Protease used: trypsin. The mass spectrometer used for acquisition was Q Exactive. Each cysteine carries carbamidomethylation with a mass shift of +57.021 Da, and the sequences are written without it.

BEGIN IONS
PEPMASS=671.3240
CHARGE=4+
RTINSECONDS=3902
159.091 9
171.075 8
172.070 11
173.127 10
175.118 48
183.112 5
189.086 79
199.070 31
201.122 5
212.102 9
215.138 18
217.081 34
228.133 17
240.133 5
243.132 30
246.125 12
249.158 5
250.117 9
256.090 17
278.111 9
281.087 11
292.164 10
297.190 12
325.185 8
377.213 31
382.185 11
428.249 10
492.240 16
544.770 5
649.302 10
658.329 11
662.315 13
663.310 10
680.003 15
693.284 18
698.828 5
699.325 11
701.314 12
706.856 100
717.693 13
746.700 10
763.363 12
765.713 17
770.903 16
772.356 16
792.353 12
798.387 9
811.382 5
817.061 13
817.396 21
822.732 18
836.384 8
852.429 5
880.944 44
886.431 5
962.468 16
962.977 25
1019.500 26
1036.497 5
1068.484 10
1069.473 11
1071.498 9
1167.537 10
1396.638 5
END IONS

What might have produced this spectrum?
DTGNGSLNYGYKPGGIPIDRDDTTR
Confidence in the match: high, 99%
Close rivals: -

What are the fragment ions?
{"int. GN": 172.070, "int. SL-CO": 173.127, "y1": 175.118, "int. SL-H2O": 183.112, "a2": 189.086, "b2-H2O": 199.070, "int. SL": 201.122, "int. PGG": 212.102, "b2": 217.081, "int. LN": 228.133, "int. NY-CO": 250.117, "b3-H2O": 256.090, "int. NY": 278.111, "int. YK": 292.164, "int. PGGI": 325.185, "y3": 377.213, "y6(2+)": 382.185, "y4": 492.240, "y9(2+)": 544.770, "y12(2+)": 658.329, "y18(3+)": 680.003, "y13(2+)": 706.856, "y19(3+)": 717.693, "y20(3+)": 746.700, "y6": 763.363, "y21(3+)": 765.713, "y14(2+)": 770.903, "y23(3+)": 822.732, "y15(2+)": 852.429, "y16(2+)": 880.944, "y17(2+)": 962.468, "y17(2+)+i": 962.977, "y18(2+)": 1019.500, "y9-NH3": 1071.498}

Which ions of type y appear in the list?
y1, y3, y4, y6, y9, y12, y13, y14, y15, y16, y17, y18, y19, y20, y21 and y23.

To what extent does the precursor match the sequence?
Expected m/z 671.3243; deviation -0.5 ppm.

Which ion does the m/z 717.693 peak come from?
The m/z 717.693 peak is y19(3+), meaning the last 19 residues (LNYGYKPGGIPIDRDDTTR), charge 3+.